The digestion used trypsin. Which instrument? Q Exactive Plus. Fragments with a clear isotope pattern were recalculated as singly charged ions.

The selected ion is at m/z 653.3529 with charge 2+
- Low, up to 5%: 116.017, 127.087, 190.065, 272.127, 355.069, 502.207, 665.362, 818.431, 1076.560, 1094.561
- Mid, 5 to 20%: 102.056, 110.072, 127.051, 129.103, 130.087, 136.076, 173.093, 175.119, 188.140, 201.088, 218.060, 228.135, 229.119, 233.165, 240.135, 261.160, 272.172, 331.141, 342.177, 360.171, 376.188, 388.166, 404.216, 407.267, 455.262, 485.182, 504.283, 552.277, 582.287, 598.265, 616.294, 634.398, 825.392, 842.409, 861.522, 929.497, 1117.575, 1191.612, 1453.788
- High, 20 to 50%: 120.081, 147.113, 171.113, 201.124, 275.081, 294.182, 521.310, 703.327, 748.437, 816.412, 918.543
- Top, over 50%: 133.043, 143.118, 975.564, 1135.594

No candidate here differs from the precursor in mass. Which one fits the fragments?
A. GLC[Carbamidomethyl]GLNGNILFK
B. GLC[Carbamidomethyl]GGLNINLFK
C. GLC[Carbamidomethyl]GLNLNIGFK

Best fit: B
Totals of matched b and y ions: 10 for A, 13 for B and 9 for C.

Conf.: 99%
Matched peaks: imm(F) 120.081, y1-H2O 129.103, y1-NH3 130.087, imm(C(cam)) 133.043, a2 143.118, y1 147.113, b2 171.113, internal C[Carbamidomethyl]G-CO 190.065, internal C[Carbamidomethyl]G 218.060, internal LN 228.135, internal LF-CO 233.165, internal LF 261.160, internal C[Carbamidomethyl]GG 275.081, y2 294.182, b3 331.141, internal NIN 342.177, a4 360.171, b4 388.166, y3 407.267, internal LNIN 455.262, y4-NH3 504.283, y4 521.310, y5 634.398, y6 748.437, y7 861.522, y8 918.543, y9 975.564, y10 1135.594